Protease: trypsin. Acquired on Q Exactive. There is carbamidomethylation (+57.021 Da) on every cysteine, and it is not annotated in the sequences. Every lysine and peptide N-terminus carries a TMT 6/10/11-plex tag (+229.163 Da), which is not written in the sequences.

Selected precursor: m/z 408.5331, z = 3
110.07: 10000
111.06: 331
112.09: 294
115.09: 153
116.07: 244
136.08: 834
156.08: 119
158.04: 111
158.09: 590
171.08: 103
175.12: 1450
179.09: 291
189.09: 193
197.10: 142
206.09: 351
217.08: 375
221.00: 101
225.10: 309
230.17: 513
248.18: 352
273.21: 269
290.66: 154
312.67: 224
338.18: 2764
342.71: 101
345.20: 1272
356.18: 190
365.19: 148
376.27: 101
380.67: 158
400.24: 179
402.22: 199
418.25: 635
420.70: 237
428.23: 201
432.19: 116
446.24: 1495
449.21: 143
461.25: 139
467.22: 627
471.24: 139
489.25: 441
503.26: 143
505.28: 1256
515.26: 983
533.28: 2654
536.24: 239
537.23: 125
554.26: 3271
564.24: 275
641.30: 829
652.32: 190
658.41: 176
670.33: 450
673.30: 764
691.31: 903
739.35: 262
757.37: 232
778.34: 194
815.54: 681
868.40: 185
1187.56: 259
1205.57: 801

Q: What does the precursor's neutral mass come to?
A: A neutral mass of 1222.577 Da follows from (m/z − 1.00728) × 3.

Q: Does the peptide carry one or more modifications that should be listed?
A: None.

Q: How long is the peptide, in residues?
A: Number of residues: 8.

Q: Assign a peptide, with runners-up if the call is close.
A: DTSHSEYR
Certainty: secure

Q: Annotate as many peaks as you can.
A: 110.07 [imm(H)]; 112.09 [imm(R-NH3)]; 136.08 [imm(Y)]; 158.09 [y1-NH3]; 171.08 [int TS-H2O]; 175.12 [y1]; 189.09 [int TS]; 197.10 [int SH-CO]; 217.08 [int SE]; 225.10 [int SH]; 230.17 [intact tag]; 338.18 [y2]; 345.20 [b1]; 380.67 [y6-H2O 2+]; 418.25 [a2]; 428.23 [b2-H2O]; 446.24 [b2]; 449.21 [y3-H2O]; 467.22 [y3]; 505.28 [a3]; 515.26 [b3-H2O]; 533.28 [b3]; 536.24 [y4-H2O]; 537.23 [y4-NH3]; 554.26 [y4]; 652.32 [b4-H2O]; 670.33 [b4]; 673.30 [y5-H2O]; 691.31 [y5]; 739.35 [b5-H2O]; 757.37 [b5]; 778.34 [y6]; 868.40 [b6-H2O]

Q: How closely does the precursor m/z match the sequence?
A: By calculation the m/z is 408.5333, which means an error of -0.5 ppm.